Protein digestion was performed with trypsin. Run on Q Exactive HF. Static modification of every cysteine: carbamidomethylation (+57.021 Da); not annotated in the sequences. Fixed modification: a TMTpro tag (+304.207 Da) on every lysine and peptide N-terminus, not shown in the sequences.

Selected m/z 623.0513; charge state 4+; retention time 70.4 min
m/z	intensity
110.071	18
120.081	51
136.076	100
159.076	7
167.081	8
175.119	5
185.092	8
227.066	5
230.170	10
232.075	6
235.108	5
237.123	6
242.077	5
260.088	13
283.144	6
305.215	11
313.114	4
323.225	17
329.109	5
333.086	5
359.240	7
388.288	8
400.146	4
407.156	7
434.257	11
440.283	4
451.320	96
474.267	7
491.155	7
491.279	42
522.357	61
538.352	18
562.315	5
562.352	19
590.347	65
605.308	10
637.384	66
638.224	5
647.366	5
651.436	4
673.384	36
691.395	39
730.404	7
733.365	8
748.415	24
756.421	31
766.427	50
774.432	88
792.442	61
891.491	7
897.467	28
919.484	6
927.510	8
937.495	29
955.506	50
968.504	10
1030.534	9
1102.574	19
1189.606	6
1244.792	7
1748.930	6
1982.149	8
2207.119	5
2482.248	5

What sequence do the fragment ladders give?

The uncharged mass of the precursor at m/z 623.0513 (4+) is 2488.176 Da.

Stepping through the y ions from the C-terminus, beginning from water plus a proton (19.018):
y1 451.320: +432.302 = K(+304.21)
y2 522.357: +71.037 = A
y3 637.384: +115.027 = D
y4 766.427: +129.043 = E
y5 897.467: +131.040 = M
y6 968.504: +71.037 = A
Remaining mass between the last y ion and MH+: 1520.68 = residues left unassigned

b series, reading in from the N-terminus, initial value a proton (1.007):
b1 434.257: +433.250 = E with the terminal +304.21
b2 491.279: +57.022 = G
b3 590.347: +99.068 = V
b4 691.395: +101.048 = T
b5 792.442: +101.047 = T
b6 955.506: +163.064 = Y
b7 1102.574: +147.068 = F
b8 1189.606: +87.032 = S

From b 1189.606, y 968.504 and the neutral mass: 332.08 = residues left unassigned

So far the sequence reads EGVTTYFS(332.08 Da)AMEDAK, with masses in place of the unread parts.

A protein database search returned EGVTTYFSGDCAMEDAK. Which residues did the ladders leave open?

332.08 Da is GDC(+57.02), whose residues add up to 332.079.
The whole peptide comes to 2488.175 Da, against 2488.176 measured.

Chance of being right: 0.99
Annotated peaks: 120.081 = imm F, 136.076 = imm Y, 232.075 = int CA, 235.108 = int FS, 242.077 = int SGD-H2O, 260.088 = int SGD, 305.215 = whole tag, 333.086 = int GDC, 407.156 = int FSGD, 434.257 = b1, 451.320 = y1, 491.279 = b2, 522.357 = y2, 562.352 = a3, 590.347 = b3, 637.384 = y3, 673.384 = b4-H2O, 691.395 = b4, 748.415 = y4-H2O, 766.427 = y4, 774.432 = b5-H2O, 792.442 = b5, 897.467 = y5, 927.510 = a6, 937.495 = b6-H2O, 955.506 = b6, 968.504 = y6, 1102.574 = b7, 1189.606 = b8